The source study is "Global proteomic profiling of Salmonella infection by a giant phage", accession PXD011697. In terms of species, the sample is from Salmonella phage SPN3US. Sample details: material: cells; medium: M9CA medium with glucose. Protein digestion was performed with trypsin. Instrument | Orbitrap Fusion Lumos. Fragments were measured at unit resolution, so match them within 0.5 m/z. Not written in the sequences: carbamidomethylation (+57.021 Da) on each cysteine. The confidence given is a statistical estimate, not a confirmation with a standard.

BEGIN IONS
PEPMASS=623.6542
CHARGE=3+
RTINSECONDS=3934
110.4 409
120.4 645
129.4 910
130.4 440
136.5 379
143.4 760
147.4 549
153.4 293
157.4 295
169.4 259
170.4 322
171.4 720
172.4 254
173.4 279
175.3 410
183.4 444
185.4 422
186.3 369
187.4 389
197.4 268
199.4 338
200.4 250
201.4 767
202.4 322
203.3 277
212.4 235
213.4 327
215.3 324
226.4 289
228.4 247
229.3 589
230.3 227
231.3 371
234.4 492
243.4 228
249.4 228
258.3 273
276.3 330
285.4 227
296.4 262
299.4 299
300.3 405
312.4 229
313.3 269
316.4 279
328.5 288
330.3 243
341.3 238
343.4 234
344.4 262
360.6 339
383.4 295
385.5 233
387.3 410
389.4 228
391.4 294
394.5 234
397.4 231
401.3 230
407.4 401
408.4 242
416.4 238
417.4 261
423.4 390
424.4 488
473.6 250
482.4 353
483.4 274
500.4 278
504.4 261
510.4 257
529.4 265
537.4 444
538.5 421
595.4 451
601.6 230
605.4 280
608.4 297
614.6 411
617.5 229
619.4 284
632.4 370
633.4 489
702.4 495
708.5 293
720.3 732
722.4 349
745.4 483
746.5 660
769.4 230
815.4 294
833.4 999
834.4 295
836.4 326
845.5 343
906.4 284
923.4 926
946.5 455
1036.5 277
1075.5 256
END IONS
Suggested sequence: M(+15.99)KDIDTLISNNALW(+3.99)SK
Certainty: fairly confident, 90%
Modifications: oxidation on M1 and oxidation to kynurenine on W14
Molecular formula: C80H133N21O28S
Calculated mass: 1867.9350 Da
Mass error: +3.1 ppm
Intensity explained: 23%
Bonds covered: 14 of 15
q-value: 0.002
Precursor neutral mass: 1867.941 Da
Explained peaks: 833.4 [b7]; 923.4 [y8]; 720.3 [b6]; 147.4 [y1]; 234.4 [y2]; 424.4 [y3]; 946.5 [b8]; 537.4 [y4]; 722.4 [y6]; 276.3 [b2]; 836.4 [y7]; 608.4 [y5]; 834.4 [b7 isotope]; 391.4 [b3]; 815.4 [b7-H2O]; 619.4 [b5]; 1036.5 [y9]; 417.4 [b7 2+]; 504.4 [b4]